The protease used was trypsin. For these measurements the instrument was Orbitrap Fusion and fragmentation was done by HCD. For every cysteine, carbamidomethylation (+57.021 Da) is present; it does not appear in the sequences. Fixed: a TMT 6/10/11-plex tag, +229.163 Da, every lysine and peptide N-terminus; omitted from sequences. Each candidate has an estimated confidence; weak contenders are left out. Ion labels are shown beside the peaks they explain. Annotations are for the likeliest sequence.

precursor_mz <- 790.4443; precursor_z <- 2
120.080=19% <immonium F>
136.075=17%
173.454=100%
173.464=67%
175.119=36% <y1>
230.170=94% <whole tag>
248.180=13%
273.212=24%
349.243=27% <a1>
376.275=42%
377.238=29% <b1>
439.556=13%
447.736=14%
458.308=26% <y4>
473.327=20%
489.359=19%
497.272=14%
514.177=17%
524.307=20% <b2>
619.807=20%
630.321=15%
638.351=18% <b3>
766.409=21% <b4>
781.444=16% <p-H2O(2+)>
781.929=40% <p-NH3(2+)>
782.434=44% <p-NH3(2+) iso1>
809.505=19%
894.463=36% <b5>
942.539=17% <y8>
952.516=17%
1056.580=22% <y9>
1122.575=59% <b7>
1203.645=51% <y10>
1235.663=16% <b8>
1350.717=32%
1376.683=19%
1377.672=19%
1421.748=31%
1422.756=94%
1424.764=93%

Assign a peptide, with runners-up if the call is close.
FFNQQVEILGR, probability 99%

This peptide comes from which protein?
Zona pellucida-binding protein 1 (ZPBP, Q9BS86), residues 269 to 279.

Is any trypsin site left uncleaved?
No.